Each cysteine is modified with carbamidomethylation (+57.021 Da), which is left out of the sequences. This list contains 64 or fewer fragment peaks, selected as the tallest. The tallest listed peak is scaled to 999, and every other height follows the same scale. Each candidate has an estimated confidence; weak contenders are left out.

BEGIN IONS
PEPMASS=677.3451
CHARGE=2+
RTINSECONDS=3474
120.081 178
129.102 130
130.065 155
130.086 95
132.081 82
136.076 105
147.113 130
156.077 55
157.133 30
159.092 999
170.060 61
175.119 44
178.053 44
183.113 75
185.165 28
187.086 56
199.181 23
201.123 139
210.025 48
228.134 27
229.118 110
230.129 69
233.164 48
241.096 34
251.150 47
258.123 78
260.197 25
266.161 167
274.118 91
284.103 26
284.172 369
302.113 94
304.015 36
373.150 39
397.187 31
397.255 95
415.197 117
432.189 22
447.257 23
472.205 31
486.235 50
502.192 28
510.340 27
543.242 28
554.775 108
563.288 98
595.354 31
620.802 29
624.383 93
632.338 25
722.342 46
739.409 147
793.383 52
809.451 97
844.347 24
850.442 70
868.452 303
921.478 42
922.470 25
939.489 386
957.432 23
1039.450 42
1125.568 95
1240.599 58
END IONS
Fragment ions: y1 +K = 147.11, y2 +H = 284.17, y3 +I = 397.26, y4 +L = 510.34, y5 +N = 624.38, y6 +D = 739.41, y7 +E = 868.45, y8 +A = 939.49, y9 +W = 1125.57, y9++ = 563.29, y10 +D = 1240.60, y10++ = 620.80, b2 +LD = 229.12, b3 +W = 415.20, b4 +A = 486.24, b7 +EDN = 844.35, b8 +L = 957.43, y1-H2O = 129.10, y1-NH3 = 130.09, y2-H2O = 266.16, y7-H2O = 850.44, y8-H2O = 921.48, y8-NH3 = 922.47, y9-NH3++ = 554.78, b3-H2O = 397.19, a2 = 201.12, internal NL = 228.13, internal WA-CO = 230.13, internal IH = 251.15, internal WA = 258.12, internal DW-CO = 274.12, internal DW = 302.11, internal DWA = 373.15, internal EDNL = 472.21, internal DWAE = 502.19, imm W = 159.09
Match: LDWAEDNLIHK
Confidence: 0.99
PTMs: none
Molecular formula: C61H92N16O19
Error: +2.3 ppm
Matched intensity: 75%
Bond coverage: 10 of 10
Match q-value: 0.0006
Protein: NACHT, LRR and PYD domains-containing protein 2 (NLRP2, Q9NX02)
Residues: 228-238
Precursor neutral mass: 1352.676 Da
Cleavage: one end was not made by the enzyme

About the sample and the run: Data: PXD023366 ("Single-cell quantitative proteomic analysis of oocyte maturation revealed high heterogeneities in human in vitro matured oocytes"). The specimen is from Homo sapiens. Proteins were digested with trypsin. The instrument was Q Exactive HF, and the fragmentation method was HCD.